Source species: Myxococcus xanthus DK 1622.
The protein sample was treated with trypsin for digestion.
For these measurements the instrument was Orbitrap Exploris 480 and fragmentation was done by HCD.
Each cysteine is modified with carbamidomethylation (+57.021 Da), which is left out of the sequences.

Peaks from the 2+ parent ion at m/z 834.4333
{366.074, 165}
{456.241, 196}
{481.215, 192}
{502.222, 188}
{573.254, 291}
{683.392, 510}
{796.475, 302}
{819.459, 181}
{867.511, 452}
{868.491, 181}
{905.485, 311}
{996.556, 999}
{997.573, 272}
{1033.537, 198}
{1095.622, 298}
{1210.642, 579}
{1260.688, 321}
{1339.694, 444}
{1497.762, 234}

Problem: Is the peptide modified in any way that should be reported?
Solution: No modification to report.

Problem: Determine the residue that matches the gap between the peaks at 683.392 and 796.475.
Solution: The gap is 113.083, which matches leucine or isoleucine (L/I), residue mass 113.084.

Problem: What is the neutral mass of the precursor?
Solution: With 1.00728 as the proton mass, (m/z − 1.00728) × 2 = 1666.852 Da.

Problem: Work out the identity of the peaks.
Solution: 683.392 (y5), 796.475 (y6), 867.511 (y7), 996.556 (y8), 1095.622 (y9), 1210.642 (y10), 1339.694 (y11), 1497.762 (y13), 573.254 (b6)

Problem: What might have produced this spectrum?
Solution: VASAEDVEAIFTFLR
Match confidence: 0.99
Next best: none close

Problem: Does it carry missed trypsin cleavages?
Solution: None present.

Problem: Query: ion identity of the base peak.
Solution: The peak at m/z 996.556 belongs to y8, i.e. the last 8 residues (EAIFTFLR), charge 1+.

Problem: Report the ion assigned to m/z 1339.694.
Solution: It is y11 at m/z 1339.694: the last 11 residues (EDVEAIFTFLR), charge 1+.